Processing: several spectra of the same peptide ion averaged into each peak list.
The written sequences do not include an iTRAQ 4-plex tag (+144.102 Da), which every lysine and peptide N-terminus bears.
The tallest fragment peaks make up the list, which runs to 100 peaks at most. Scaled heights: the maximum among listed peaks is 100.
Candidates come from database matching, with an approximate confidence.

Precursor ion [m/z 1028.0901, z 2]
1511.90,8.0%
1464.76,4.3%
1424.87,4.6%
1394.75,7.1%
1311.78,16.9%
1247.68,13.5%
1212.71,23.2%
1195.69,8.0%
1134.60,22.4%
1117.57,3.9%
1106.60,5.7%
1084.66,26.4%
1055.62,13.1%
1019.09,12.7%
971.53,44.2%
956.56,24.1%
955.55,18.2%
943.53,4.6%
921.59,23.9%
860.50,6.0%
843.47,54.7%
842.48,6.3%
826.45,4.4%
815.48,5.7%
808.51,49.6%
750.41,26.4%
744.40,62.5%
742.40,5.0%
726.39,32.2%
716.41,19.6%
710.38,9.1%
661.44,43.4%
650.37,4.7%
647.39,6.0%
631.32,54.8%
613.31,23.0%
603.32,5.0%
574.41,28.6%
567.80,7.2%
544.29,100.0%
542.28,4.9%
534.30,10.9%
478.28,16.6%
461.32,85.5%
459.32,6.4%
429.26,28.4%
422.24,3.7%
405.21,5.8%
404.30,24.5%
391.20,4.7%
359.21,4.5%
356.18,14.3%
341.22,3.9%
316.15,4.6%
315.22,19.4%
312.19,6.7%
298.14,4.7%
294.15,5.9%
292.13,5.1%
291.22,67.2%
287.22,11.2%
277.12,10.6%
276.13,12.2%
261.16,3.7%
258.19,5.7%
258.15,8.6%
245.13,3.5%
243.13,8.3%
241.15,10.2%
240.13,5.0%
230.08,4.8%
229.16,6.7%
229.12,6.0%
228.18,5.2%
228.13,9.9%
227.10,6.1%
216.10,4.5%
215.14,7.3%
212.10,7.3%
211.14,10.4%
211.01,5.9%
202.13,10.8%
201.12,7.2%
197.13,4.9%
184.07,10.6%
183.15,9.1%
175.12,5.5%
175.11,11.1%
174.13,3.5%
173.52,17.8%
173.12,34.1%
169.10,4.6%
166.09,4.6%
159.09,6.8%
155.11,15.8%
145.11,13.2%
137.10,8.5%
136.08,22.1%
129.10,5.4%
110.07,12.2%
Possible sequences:
* GLNDSLVQYIFSIGLK	99%
Modified residues: only the fixed ones
Chemical formula: C90[13C]6H155N21[15N]2O26
Cleavages seen: 15 of 15
Protein: Falcilysin (FLN, Q76NL8)
Protein positions: 448-463
Order not fixed by the main ion series: none
Ions assigned: 136.08 imm. Y, 145.11 cleaved tag, 174.13 a1, 201.12 internal SL, 202.13 b1, 228.13 internal LN, 230.08 internal ND, 240.13 internal SIG-H2O, 258.15 internal SIG, 261.16 internal IF, 287.22 a2, 291.22 y1, 292.13 internal QY, 298.14 internal DSL-H2O, 315.22 b2, 316.15 internal DSL, 341.22 internal LVQ, 391.20 internal VQY, 404.30 y2, 405.21 internal QYI, 429.26 b3, 461.32 y3, 544.29 b4, 574.41 y4, 603.32 a5, 613.31 b5-H2O, 631.32 b5, 647.39 y10-H2O++, 661.44 y5, 716.41 a6, 726.39 b6-H2O, 744.40 b6, 808.51 y6, 815.48 a7, 826.45 b7-NH3, 843.47 b7, 921.59 y7, 943.53 a8, 971.53 b8, 1019.09 precursor-H2O++, 1084.66 y8, 1106.60 a9, 1117.57 b9-NH3, 1134.60 b9, 1195.69 y9-NH3, 1212.71 y9, 1247.68 b10, 1311.78 y10, 1394.75 b11, 1424.87 y11, 1464.76 b12-NH3, 1511.90 y12

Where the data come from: Sample species: Plasmodium falciparum. Fragmentation mode: HCD.